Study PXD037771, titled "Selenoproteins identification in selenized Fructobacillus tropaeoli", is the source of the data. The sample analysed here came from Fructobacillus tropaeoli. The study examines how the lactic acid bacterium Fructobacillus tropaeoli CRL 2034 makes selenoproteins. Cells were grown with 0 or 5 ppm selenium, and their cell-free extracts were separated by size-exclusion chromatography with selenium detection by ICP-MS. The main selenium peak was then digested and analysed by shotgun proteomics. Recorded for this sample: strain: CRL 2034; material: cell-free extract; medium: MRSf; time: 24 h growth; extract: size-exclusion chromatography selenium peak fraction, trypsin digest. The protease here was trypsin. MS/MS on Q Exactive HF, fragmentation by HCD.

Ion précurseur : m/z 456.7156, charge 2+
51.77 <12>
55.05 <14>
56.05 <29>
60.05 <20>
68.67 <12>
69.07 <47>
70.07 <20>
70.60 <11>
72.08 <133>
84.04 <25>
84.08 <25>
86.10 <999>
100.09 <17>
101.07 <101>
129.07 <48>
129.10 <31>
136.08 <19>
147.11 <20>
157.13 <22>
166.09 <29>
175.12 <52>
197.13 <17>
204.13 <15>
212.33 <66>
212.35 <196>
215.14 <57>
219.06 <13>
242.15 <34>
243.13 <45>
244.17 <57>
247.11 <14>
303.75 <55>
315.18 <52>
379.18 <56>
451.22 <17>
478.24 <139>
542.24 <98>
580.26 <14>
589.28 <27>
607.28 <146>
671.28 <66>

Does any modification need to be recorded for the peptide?
Yes. Present: oxidation on M7.

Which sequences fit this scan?
GAIEYGM(ox)R, confident, 99%

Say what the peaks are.
mz,ion
175.12,y1
379.18,y3
542.24,y4
671.28,y5
129.07,b2
242.15,b3
315.18,y3-64
478.24,y4-64
607.28,y5-64
101.07,a2
215.14,int(IE-28)
243.13,int(IE)
84.04,immonium E-18
86.10,immonium L/I
136.08,immonium Y

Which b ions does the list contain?
b2 and b3.

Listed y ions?
y1, y3, y4 and y5.